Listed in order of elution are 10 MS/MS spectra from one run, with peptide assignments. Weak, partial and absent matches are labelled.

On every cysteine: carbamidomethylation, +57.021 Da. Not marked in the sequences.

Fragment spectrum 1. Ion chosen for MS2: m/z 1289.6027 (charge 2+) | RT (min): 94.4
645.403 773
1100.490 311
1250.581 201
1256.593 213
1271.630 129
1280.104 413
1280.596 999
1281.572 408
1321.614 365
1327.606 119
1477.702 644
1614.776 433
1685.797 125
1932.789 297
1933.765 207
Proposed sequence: ASLQCANFAHGVAGCGSEDKQTLR via the M+1 peak (probable, 90%)
Molecular formula: C105H169N35O37S2
Protein's organism: Pseudomonas putida
Observed mass: 2577.191 Da (M+1 peak)
Fragment assignments:
1280.596	prec-NH3^2
645.403	y5
1477.702	y14
1614.776	y15
1280.104	prec-H2O^2
1321.614	y12
1100.490	b10
1932.789	b19
1256.593	b12
1250.581	y11
1685.797	y16
1327.606	b13

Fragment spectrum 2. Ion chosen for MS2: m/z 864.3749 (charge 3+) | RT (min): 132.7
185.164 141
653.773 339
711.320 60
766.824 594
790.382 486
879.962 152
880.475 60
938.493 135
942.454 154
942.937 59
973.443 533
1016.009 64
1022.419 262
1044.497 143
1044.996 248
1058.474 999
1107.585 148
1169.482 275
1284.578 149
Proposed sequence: GLDTDRDGIDPEHFEDICSNER via the M+1 peak (possible, 60%)
Observed mass: 2590.103 Da (M+1 peak)
Fragment assignments:
1058.474	b10
766.824	y12^2
653.773	y10^2
1169.482	y9
1022.419	y8
1284.578	b12
711.320	b13^2

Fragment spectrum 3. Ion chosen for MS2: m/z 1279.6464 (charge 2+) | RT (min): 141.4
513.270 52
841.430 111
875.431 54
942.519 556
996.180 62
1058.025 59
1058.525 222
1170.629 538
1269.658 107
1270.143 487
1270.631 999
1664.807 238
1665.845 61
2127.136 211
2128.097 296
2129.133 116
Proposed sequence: AIQEAFSQPGELDIDRVNAQQAR via the M+2 peak (possible, 60%)
Observed mass: 2557.278 Da (M+2 peak)
Fragment assignments:
942.519	y8
1170.629	y10
1270.143	prec-NH3^2
1664.807	y15-NH3
1058.525	y19^2 iso1
841.430	y15^2
1058.025	y19^2
875.431	b8
513.270	b5

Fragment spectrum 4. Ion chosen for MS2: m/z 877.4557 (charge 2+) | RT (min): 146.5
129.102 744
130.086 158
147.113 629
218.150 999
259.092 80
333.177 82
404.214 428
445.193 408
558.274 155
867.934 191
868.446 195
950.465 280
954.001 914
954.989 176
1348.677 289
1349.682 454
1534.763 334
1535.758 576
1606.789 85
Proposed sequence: RIVYAMSELGLDADAK via the M+2 peak (probable, 90%)
Molecular formula: C76H126N20O25S
Protein's organism: Pseudomonas putida
Observed mass: 1752.897 Da (M+2 peak)
Fragment assignments:
218.150	y2
129.102	y1-H2O
147.113	y1
1535.758	b14 iso1
404.214	y4
1534.763	b14
867.934	prec-NH3^2
130.086	y1-NH3
333.177	y3

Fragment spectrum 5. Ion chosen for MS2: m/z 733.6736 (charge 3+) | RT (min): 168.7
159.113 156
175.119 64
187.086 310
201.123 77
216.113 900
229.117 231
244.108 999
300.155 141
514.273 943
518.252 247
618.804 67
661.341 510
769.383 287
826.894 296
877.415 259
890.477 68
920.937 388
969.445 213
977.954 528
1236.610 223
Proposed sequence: GWNSTDGMLSQMTKFPNQR via the M+1 peak (confident, 99%)
Molecular formula: C93H144N28O30S2
Protein's organism: Pseudomonas putida
Observed mass: 2197.999 Da (M+1 peak)
Fragment assignments:
244.108	b2
514.273	y4
216.113	a2
977.954	y17^2
661.341	y5
920.937	y16^2
826.894	y14^2
769.383	y13^2
877.415	y15^2
1236.610	y10
969.445	y17-NH3^2
201.123	LS internal
890.477	y7
618.804	y10^2
175.119	y1

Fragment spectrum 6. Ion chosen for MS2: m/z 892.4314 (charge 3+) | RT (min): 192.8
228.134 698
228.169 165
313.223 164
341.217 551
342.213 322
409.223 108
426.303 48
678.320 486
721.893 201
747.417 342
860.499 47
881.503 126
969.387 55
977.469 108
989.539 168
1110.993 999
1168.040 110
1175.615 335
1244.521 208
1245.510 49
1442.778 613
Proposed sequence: GAVLLPIDSEHNAIFQCMPGDYAR via the M+1 peak (probable, 90%)
Molecular formula: C117H180N32O36S2
Protein's organism: Pseudomonas putida
Observed mass: 2674.272 Da (M+1 peak)
Fragment assignments:
1110.993	y19^2
228.134	b3
341.217	b4
678.320	y6
1244.521	y10
313.223	a4
409.223	y3
969.387	y8

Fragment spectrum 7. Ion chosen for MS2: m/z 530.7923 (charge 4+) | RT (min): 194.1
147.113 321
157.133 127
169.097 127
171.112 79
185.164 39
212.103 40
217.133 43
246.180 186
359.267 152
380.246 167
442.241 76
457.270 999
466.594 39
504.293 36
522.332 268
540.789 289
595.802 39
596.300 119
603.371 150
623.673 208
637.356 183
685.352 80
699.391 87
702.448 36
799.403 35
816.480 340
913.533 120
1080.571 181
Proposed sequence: LTAEQAALLQPALDEISAHK via the M+1 peak (probable, 90%)
Molecular formula: C93H155N25O31
Protein's organism: Pseudomonas putida
Observed mass: 2119.140 Da (M+1 peak)
Fragment assignments:
147.113	y1
540.789	y10^2
1080.571	y10
596.300	b6-H2O
685.352	b7
442.241	y4

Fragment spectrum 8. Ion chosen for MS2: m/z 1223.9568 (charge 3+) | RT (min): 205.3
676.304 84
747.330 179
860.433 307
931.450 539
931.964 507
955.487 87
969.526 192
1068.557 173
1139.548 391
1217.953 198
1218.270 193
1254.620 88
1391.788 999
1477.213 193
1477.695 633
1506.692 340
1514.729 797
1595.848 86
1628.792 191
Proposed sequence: TSVQDGSVLHITHAGPFNPDGFPLIIGDEVTIGHK via the M+1 peak (possible, 50%)
Observed mass: 3668.849 Da (M+1 peak)
Fragment assignments:
1391.788	y13
931.450	b18^2
1139.548	b22^2
1217.953	prec-NH3^3
1068.557	y10
955.487	y9
1595.848	y15

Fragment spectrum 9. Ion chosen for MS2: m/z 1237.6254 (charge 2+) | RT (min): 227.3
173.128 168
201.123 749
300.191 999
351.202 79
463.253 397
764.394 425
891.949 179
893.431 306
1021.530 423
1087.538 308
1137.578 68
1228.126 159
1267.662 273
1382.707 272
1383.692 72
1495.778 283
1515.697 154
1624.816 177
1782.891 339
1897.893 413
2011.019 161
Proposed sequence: SLVYLDGTELDFVKEGLNEGFK via the M+1 peak (confident, 99%)
Molecular formula: C113H173N25O37
Protein's organism: Pseudomonas putida
Observed mass: 2473.236 Da (M+1 peak)
Fragment assignments:
300.191	b3
201.123	b2
764.394	y7
1021.530	y9
1897.893	y17
463.253	b4
1782.891	y16
1087.538	y19^2
893.431	y8
1495.778	y13
1267.662	y11
1382.707	y12
891.949	y16^2
1624.816	y14
173.128	a2
2011.019	y18
1228.126	prec-H2O^2
351.202	y3

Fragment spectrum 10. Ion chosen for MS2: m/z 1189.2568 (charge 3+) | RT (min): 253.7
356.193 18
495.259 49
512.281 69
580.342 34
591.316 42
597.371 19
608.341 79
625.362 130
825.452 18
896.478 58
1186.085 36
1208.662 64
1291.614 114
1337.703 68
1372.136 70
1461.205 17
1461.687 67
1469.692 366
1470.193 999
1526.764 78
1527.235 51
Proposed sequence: LGVNQLPVCPDYHELDDFIEAQLAAHEEVLK via the M+3 peak (possible, 60%)
Observed mass: 3564.749 Da (M+3 peak)
Fragment assignments:
1470.193	y25^2 iso1
1469.692	y25^2
625.362	b6
1291.614	y22^2
608.341	b6-NH3
512.281	b5
1337.703	y12
1208.662	y11
896.478	y8
495.259	b5-NH3
597.371	a6
825.452	y7
356.193	NQL internal
1461.205	y25-NH3^2

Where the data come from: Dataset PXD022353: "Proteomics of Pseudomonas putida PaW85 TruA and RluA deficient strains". The sample was sourced from Pseudomonas putida KT2440. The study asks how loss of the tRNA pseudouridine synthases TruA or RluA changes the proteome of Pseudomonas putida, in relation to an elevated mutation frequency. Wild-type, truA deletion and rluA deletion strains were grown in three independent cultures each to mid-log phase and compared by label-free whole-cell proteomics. Experimental condition: strain: PaW85 (KT2440 isogenic); material: whole cells; genotype: wild type; medium: M9 glucose + casamino acids; time: mid-log phase. Proteolysis was carried out with trypsin. Measured on LTQ Orbitrap XL.